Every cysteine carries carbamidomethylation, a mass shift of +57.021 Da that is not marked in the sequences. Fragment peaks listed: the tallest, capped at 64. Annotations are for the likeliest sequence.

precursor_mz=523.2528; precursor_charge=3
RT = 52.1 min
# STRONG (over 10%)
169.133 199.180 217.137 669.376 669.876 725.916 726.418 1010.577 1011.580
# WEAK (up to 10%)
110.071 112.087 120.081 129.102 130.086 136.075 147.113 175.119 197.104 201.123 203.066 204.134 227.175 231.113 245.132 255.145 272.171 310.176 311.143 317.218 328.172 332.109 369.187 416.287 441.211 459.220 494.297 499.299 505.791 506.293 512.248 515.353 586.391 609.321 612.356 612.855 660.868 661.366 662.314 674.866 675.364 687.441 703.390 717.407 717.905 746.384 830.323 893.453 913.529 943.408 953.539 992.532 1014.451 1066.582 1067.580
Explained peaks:
- 217.137: a2
- 893.453: y7
- 147.113: y1
- 120.081: imm. F
- 662.314: y11^2+
- 129.102: y1-H2O
- 746.384: y6
- 136.075: imm. Y
- 310.176: y2
- 130.086: y1-NH3
- 110.071: imm. H
- 609.321: y5
- 494.297: y4
- 245.132: b2
Candidate peptides: {"LMSDEVFHDIAYK": "90%"}
Modifications: none
Molecular formula: C71H106N16O22S
Calculated monoisotopic mass: 1566.7388 Da
Precursor error: -1.4 ppm
Intensity explained: 13%
Bond coverage: 7 of 12
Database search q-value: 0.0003
Specificity: one end was not made by the enzyme

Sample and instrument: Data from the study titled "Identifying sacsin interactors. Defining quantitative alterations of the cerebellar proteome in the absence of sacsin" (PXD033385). Species listed for the study: Homo sapiens and Mus musculus. Experimental condition: strain: C57BL/6; material: cerebellum; genotype: Sacs knockout; extract: whole tissue lysate (8 M urea); method: Orbitrap Exploris 480. Peptides were generated by digestion with trypsin. The fragmentation method was HCD.